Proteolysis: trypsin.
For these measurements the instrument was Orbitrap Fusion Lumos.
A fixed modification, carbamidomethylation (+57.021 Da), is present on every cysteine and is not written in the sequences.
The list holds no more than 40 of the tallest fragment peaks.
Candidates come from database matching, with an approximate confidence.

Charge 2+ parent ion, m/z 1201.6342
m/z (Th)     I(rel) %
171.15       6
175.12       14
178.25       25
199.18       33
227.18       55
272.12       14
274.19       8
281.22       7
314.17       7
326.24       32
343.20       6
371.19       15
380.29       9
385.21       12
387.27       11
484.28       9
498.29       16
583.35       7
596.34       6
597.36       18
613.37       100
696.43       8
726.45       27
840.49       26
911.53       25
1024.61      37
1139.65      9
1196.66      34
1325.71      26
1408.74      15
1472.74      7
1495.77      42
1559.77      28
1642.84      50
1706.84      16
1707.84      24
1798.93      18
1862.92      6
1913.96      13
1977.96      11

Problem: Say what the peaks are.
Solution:
mz,ion
613.37,y5
227.18,b2
1642.84,y15-CH4SO
1495.77,y14-CH4SO
1024.61,y9
1196.66,y11
199.18,a2
326.24,b3
1559.77,y14
726.45,y6
840.49,y7
1325.71,y12
911.53,y8
1707.84,y15 M+1
1798.93,y17-CH4SO
597.36,b6
1706.84,y15
371.19,int. VVDG
1408.74,y13-CH4SO
175.12,y1
272.12,int. VDG
1913.96,y18-CH4SO
387.27,y3
1977.96,y18
1139.65,y10
274.19,y2
696.43,b7
314.17,int. VVD
1472.74,y13
596.34,y5-NH3
1862.92,y17

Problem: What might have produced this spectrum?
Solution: LIVVDGVFSM(ox)EGDLANLPEIVR
Probability: 0.99
Lower-ranked matches: -

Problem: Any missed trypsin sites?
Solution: No, none.

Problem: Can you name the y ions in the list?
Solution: y1, y2, y3, y5, y6, y7, y8, y9, y10, y11, y12, y13, y14, y15, y17 and y18.